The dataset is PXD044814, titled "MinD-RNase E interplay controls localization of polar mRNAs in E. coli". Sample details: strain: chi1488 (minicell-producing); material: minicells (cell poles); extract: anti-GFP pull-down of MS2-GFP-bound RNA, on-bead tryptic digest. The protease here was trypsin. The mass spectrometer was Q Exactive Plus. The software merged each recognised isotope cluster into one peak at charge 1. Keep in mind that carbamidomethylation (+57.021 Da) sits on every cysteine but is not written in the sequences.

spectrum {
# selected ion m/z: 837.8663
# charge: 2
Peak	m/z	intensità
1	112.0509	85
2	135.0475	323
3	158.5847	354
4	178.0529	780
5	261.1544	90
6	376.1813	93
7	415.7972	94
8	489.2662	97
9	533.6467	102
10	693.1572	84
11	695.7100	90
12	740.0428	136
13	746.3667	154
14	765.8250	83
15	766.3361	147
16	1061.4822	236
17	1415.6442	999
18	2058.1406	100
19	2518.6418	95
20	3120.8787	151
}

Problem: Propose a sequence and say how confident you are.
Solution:
#1 GSDPEQEWQEIDNK [99%]

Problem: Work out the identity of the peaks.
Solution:
m/z 261.1544: y2
m/z 376.1813: y3
m/z 489.2662: y4
m/z 746.3667: y6
m/z 765.8250: y12++
m/z 1061.4822: y8
m/z 1415.6442: y11

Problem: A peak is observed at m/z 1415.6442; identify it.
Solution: The ion observed at m/z 1415.6442 is y11. It represents the last 11 residues (PEQEWQEIDNK), charge 1+.